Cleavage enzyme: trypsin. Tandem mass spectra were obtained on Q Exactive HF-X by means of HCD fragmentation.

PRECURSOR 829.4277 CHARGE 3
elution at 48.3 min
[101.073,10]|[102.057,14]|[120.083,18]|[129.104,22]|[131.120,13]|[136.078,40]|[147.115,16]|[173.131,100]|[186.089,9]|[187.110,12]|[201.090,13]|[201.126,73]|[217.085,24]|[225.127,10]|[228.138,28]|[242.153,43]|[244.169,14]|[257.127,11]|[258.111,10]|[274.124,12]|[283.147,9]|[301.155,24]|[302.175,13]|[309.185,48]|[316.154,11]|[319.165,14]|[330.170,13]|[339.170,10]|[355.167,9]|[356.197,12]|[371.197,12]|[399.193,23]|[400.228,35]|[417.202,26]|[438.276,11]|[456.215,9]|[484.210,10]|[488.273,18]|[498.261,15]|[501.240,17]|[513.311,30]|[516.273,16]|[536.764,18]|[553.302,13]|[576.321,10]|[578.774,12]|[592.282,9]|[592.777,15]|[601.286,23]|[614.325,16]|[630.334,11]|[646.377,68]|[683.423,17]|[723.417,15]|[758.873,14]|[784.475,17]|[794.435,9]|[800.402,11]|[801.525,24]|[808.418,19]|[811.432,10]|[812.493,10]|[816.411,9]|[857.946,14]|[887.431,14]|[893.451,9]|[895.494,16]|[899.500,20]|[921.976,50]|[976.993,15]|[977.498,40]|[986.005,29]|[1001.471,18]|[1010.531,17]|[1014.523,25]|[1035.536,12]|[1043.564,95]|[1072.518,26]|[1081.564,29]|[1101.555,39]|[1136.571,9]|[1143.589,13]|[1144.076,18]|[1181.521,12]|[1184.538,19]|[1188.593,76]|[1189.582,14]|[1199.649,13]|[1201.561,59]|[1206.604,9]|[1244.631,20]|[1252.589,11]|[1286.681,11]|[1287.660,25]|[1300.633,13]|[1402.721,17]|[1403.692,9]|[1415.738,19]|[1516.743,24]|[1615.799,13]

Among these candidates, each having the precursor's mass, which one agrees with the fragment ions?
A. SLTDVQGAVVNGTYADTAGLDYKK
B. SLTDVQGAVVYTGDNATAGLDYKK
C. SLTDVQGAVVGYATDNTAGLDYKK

Final answer: A, SLTDVQGAVVNGTYADTAGLDYKK.

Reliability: secure, 99%
Assignments:
m/z 147.115: y1+
m/z 438.276: y3+
m/z 553.302: y4+
m/z 723.417: y6+
m/z 895.494: y8+
m/z 1010.531: y9+
m/z 1081.564: y10+
m/z 1244.631: y11+
m/z 1402.721: y13+
m/z 1516.743: y14+
m/z 758.873: y14++
m/z 1615.799: y15+
m/z 808.418: y15++
m/z 857.946: y16++
m/z 893.451: y17++
m/z 921.976: y18++
m/z 986.005: y19++
m/z 1035.536: y20++
m/z 1143.589: y22++
m/z 201.126: b2+
m/z 302.175: b3+
m/z 417.202: b4+
m/z 516.273: b5+
m/z 129.104: y1-H2O+
m/z 976.993: y19-H2O++
m/z 977.498: y19-NH3++
m/z 399.193: b4-H2O+
m/z 498.261: b5-H2O+
m/z 173.131: a2+
m/z 488.273: a5+
m/z 228.138: internal GAV
m/z 257.127: internal QGA
m/z 316.154: internal TDV
m/z 330.170: internal LTD
m/z 356.197: internal VQGA
m/z 101.073: imm(Q)
m/z 136.078: imm(Y)
Another precursor seems to contribute: IQESGVPEQIFNAPK (2+, m/z 828.94): b2+ 242.153, y2+ 244.169, b3+ 371.197, y5+ 576.321, b6+ 614.325, y9+ 1043.564, y11+ 1199.649, y12+ 1286.681, y13+ 1415.738